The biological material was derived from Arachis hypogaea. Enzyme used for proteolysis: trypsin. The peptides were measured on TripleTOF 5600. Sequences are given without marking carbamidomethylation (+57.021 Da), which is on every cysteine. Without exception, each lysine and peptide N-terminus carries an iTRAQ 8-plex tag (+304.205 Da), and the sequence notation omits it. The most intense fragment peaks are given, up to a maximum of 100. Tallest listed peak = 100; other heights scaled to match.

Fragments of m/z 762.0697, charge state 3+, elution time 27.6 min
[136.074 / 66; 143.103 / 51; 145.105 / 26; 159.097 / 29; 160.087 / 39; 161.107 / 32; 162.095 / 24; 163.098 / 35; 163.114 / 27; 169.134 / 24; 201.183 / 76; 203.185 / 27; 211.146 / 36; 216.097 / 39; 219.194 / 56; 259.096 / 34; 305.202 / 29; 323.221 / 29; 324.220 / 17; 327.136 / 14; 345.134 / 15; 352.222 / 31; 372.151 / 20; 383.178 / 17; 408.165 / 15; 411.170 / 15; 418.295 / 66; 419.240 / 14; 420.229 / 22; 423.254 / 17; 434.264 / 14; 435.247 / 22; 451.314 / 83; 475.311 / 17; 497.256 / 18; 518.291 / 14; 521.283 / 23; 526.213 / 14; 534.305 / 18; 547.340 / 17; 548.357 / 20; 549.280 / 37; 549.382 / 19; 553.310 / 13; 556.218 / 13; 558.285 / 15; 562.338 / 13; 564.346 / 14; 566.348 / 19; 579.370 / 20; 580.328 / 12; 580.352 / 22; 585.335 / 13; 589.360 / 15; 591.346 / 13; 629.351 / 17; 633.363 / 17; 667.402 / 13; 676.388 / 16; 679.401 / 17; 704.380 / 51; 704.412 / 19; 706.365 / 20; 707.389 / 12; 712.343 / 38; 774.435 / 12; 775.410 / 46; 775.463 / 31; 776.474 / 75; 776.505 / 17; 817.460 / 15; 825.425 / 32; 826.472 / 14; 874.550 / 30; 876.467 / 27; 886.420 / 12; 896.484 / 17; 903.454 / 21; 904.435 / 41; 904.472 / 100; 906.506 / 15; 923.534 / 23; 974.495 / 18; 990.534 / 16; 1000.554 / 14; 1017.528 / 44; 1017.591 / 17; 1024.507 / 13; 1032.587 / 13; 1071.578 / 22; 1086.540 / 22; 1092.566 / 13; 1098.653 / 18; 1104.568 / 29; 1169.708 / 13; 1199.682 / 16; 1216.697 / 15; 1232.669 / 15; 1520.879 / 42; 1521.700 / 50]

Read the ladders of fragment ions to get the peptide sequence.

The neutral mass is 2283.187 Da for the 3+ precursor at m/z 762.0697.

For the y series, read from the C-terminus and start from water plus a proton (19.018):
y1 451.314: +432.296 = K(+304.21)
y2 580.352: +129.038 = E
y4 776.474: +196.122 = a gap (could be P + V, in either order)
y5 923.534: +147.060 = F
From the end of the y ladder to the whole peptide (MH+): 1360.66 = a stretch of undetermined residues

Reading the b ions from the N-terminus, with a proton (1.007) as the start:
b1 418.295: +417.288 = L/I with the terminal +304.21
b2 475.311: +57.016 = G
b3 589.360: +114.049 = N
b4 704.380: +115.020 = D
b5 775.410: +71.030 = A
b6 904.472: +129.062 = E
b8 1104.568: +200.096 = a gap (could be A + E, in either order)

From b 1104.568, y 923.534 and the neutral mass: 257.10 = a gap (could be A + W, or C(+57.02) + P, or E + Q, in either order)

So far the sequence reads LGNDAE[gap 200.096][gap 257.10]F[gap 196.122]EK, with masses in place of the unread parts. L = Leu or Ile.

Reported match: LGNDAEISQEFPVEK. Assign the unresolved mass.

200.096 = IS (calculated 200.116)
257.10 = QE (calculated 257.101)
196.122 = PV (calculated 196.121)
The whole peptide comes to 2283.221 Da, against 2283.187 measured.

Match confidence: 0.99
Fragment assignments:
904.472	b6
451.314	y1
776.474	y4
418.295	b1
704.380	b4
775.410	b5
1017.528	b7
1104.568	b8
876.467	a6
923.534	y5
580.352	y2
1086.540	b8-H2O
475.311	b2
676.388	a4
589.360	b3
345.134	internal-SQE
906.506	y5-NH3
518.291	y6-NH3^2+
562.338	y2-H2O